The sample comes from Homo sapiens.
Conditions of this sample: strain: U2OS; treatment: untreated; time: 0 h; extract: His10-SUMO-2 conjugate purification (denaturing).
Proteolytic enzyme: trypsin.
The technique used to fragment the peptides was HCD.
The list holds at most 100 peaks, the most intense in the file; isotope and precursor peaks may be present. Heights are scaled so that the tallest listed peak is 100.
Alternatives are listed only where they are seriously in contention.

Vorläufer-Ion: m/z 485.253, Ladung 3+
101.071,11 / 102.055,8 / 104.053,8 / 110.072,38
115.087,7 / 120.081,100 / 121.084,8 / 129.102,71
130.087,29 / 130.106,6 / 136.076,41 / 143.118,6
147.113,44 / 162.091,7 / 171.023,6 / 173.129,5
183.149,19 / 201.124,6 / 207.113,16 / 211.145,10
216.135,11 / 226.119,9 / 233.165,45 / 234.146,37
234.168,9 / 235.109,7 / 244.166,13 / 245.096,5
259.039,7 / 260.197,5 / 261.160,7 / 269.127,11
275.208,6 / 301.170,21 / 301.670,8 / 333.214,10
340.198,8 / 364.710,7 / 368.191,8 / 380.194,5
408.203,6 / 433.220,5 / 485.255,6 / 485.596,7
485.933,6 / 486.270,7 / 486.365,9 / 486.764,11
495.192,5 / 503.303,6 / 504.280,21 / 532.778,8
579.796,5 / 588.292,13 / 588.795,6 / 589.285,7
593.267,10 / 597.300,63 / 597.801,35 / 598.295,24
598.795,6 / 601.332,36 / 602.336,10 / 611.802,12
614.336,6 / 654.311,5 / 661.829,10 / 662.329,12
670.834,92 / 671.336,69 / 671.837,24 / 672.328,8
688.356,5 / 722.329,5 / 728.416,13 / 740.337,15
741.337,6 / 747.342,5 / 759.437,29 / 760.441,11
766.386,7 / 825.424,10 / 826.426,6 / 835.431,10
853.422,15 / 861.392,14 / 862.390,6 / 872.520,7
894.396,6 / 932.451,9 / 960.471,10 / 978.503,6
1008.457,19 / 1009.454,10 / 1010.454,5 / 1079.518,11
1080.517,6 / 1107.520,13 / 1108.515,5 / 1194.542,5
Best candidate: LFERYGSPGNVSK
Conf.: almost certain
Share of listed intensity explained: 61%
Backbone bonds with an ion: 9 of 12
Protein: Importin-7 (IPO7, O95373)
Position in protein: 271-283
Species: Homo sapiens
Measured neutral mass: 1452.737 Da
Order taken from the database: R4-G6, G9-N10
Identified fragments: 102.055 immonium E; 120.081 immonium F; 121.084 immonium F isotope; 129.102 y1-H2O; 130.087 y1-NH3; 130.106 y1-H2O isotope; 136.076 immonium Y; 147.113 y1; 216.135 y2-H2O; 233.165 a2; 234.146 y2; 234.168 a2 isotope; 261.160 b2; 269.127 internal PGN; 301.170 y6++; 301.670 y6++ isotope; 333.214 y3; 368.191 internal PGNV; 433.220 internal FER; 485.255 p+++; 504.280 y5; 532.778 y10++; 588.292 y11-H2O++; 588.795 y11-H2O++ isotope; 597.300 y11++; 597.801 y11++ isotope; 601.332 y6; 602.336 y6 isotope; 661.829 y12-H2O++; 662.329 y12-H2O++ isotope; 670.834 y12++; 671.336 y12++ isotope; 671.837 y12++ 2nd isotope; 766.386 b6; 825.424 a7; 826.426 a7 isotope; 853.422 b7